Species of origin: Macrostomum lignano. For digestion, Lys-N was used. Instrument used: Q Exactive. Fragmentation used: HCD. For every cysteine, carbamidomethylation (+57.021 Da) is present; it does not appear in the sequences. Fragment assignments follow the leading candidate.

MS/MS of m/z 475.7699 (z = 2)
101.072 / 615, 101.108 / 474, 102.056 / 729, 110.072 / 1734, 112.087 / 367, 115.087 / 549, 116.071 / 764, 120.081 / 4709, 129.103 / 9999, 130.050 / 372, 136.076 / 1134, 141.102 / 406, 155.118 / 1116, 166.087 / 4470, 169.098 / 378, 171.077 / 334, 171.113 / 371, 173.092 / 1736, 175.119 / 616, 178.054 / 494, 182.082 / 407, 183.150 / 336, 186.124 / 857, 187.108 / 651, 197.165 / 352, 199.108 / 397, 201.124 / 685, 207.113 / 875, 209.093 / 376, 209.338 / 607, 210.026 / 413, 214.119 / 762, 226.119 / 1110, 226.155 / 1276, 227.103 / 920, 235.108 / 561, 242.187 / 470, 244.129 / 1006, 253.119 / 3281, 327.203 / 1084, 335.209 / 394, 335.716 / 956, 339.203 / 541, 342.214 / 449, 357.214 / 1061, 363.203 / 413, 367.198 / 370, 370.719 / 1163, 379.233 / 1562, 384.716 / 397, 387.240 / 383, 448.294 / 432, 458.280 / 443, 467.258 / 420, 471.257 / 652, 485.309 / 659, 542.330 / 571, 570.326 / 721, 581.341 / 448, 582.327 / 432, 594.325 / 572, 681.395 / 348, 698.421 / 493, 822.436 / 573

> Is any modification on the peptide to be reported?
No, none.

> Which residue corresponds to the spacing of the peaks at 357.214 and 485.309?
That is a gap of 128.095, so it matches lysine (K) (residue mass 128.095).

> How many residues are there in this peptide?
Length: 8 residues.

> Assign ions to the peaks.
166.09 (y1 +F), 253.12 (y2 +S), 594.33 (y5 +KNV), 822.44 (y7 +DI), 244.13 (b2 +KD), 357.21 (b3 +I), 485.31 (b4 +K), 698.42 (b6 +NV), 235.11 (y2-H2O), 226.12 (b2-H2O), 227.10 (b2-NH3), 339.20 (b3-H2O), 581.34 (b5-H2O), 582.33 (b5-NH3), 681.40 (b6-NH3), 384.72 (b7-NH3²⁺), 101.11 (a1), 467.26 (parent-NH3²⁺), 342.21 (internal KNV), 471.26 (internal DIKN), 120.08 (imm F)

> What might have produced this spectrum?
KDIKNVSF (prob. 99%)

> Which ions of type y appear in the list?
y1, y2, y5 and y7.

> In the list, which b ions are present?
b2, b3, b4 and b6.

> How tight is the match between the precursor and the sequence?
Taking 475.7689 as the calculated m/z, the error equals +2.1 ppm.